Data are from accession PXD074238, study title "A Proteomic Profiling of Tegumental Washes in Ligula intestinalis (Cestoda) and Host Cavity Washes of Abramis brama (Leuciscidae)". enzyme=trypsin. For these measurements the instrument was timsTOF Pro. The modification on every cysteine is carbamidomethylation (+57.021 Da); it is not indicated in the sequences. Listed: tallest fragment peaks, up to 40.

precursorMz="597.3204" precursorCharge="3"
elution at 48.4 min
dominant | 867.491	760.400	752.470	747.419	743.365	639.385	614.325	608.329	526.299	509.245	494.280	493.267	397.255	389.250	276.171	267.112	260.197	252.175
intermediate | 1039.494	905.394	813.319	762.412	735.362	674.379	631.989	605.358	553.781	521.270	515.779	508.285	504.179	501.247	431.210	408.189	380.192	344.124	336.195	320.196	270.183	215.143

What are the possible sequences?
* FKLEQNYDLIEHLK [0.99]

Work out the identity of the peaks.
260.197: y2 | 397.255: y3 | 526.299: y4 | 639.385: y5 | 320.196: y5^2+ | 752.470: y6 | 867.491: y7 | 515.779: y8^2+ | 276.171: b2 | 389.250: b3 | 760.400: b6 | 508.285: y4-H2O | 743.365: b6-NH3 | 380.192: int(IEH)

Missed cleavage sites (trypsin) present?
The sequence shows 1: after K2.

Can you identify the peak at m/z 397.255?
The peak at m/z 397.255 is the ion y3, which here means the last 3 residues (HLK), charge 1+.

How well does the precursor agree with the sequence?
-0.9 ppm, based on a calculated m/z of 597.3210.

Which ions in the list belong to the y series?
y2, y3, y4, y5, y6, y7 and y8.